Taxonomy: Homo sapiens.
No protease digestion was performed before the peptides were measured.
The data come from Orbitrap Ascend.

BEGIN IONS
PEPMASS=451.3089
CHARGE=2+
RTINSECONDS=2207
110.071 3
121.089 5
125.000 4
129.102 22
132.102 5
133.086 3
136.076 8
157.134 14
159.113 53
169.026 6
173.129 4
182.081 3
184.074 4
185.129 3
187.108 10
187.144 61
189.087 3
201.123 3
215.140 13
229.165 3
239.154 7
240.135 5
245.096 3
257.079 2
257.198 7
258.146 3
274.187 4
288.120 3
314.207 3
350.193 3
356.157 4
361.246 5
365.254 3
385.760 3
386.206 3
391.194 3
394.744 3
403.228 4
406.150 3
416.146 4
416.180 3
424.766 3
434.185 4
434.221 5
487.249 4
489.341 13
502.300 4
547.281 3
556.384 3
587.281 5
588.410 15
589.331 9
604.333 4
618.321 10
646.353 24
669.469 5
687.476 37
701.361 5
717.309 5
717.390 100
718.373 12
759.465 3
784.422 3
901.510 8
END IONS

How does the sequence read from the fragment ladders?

From precursor m/z 451.3089 and charge 2+, the neutral mass comes to 900.603 Da.

y series, read from the C-terminus, beginning at water plus a proton (19.018):
y1 132.102: +113.084 = L/I
y3 361.246: +229.144 = a gap that fits K + T (order open)
y4 489.341: +128.095 = K
y5 588.410: +99.069 = V
y6 687.476: +99.066 = V
Beyond the last y ion, up to the whole peptide (MH+): 214.13 = a gap that fits L/I + T (order open)

b series, read from the N-terminus, starting from a proton (1.007):
b2 215.140: +214.133 = a gap that fits L/I + T (order open)
b3 314.207: +99.067 = V
b ion 669.469: +355.262 = a stretch that the mass alone does not identify
From the final b ion to the whole peptide (MH+ minus water): 214.13 = a gap that fits L/I + T (order open)

Joining the ladders at b 669.469 and y 361.246: 128.10 = K
Joining the ladders at b 669.469 and y 132.102: 101.05 = T

What the steps support is <gap 214.133>VVKKTL; they leave the rest open. Each L may be isoleucine.

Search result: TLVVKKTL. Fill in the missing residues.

214.133 Da is TL, whose residues add up to 214.132.
Whole peptide: calculated 900.601 Da, measured 900.603.

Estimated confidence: confident, 99%
Fragment assignments:
* 132.102 = y1
* 187.144 = a2
* 215.140 = b2
* 314.207 = b3
* 361.246 = y3
* 385.760 = b7++
* 489.341 = y4
* 588.410 = y5
* 669.469 = b6
* 687.476 = y6